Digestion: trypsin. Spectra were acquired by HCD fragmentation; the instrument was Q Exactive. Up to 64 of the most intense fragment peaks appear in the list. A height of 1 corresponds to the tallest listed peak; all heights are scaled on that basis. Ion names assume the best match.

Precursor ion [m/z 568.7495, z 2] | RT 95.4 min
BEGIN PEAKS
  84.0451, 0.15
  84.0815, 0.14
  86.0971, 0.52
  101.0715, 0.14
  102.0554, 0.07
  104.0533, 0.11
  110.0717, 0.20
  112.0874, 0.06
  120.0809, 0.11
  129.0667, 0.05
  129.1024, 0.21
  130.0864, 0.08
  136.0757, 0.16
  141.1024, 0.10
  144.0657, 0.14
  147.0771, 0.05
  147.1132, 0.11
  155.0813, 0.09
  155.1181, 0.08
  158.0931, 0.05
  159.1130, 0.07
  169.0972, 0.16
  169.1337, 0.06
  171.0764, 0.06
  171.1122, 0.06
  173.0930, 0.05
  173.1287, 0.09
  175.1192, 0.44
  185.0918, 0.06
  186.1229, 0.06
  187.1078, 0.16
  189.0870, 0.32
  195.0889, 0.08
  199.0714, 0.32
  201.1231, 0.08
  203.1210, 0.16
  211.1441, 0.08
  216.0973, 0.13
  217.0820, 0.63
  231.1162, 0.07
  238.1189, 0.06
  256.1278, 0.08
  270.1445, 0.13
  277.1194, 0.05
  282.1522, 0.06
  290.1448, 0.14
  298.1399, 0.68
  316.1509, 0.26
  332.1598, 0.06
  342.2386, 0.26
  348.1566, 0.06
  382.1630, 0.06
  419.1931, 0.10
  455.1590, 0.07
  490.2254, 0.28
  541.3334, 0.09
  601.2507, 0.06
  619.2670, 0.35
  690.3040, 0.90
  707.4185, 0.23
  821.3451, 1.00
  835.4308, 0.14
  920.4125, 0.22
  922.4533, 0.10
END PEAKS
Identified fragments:
175.1192	y1 +R
290.1448	y2 +D
419.1931	y3 +E
490.2254	y4 +A
619.2670	y5 +E
690.3040	y6 +A
821.3451	y7 +M
920.4125	y8 +V
217.0820	b2 +DT
316.1509	b3 +V
158.0931	y1-NH3
199.0714	b2-H2O
298.1399	b3-H2O
189.0870	a2
173.1287	internal TV-CO
201.1231	internal TV
203.1210	internal VM-CO
231.1162	internal VM
84.0451	E-H2O immonium
102.0554	E immonium
104.0533	M immonium
112.0874	R-NH3 immonium
Best match: DTVMAEAEDR (very high)
Error: +2.5 ppm; Cleavages seen: 8 of 9; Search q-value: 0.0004; Neutral mass: 1135.484 Da; Residues whose order the peaks leave open: D1-T2